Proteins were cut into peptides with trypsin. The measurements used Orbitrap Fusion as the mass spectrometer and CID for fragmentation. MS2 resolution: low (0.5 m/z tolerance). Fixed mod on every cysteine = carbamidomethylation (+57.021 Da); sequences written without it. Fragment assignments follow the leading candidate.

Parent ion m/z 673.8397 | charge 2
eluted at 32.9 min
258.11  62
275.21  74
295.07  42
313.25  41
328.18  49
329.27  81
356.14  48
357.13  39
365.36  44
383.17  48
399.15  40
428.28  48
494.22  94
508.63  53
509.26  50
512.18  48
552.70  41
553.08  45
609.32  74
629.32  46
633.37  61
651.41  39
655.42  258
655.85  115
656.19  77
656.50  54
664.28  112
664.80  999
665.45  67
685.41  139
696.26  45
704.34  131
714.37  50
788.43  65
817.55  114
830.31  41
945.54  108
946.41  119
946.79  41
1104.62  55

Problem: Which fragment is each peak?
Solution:
* 275.21 = y2 +KK
* 633.37 = y5 +QDD
* 704.34 = y6 +A
* 817.55 = y7 +L
* 946.41 = y8 +E
* 1104.62 = y10 +GT
* 552.70 = y10^2
* 609.32 = y11^2 +L
* 714.37 = b7
* 258.11 = y2-NH3
* 383.17 = b4-H2O
* 512.18 = b5-H2O
* 664.80 = p-H2O^2

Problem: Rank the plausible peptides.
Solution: ELGTELAQDDKK (firm)

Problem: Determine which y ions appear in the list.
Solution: y2, y5, y6, y7, y8, y10 and y11.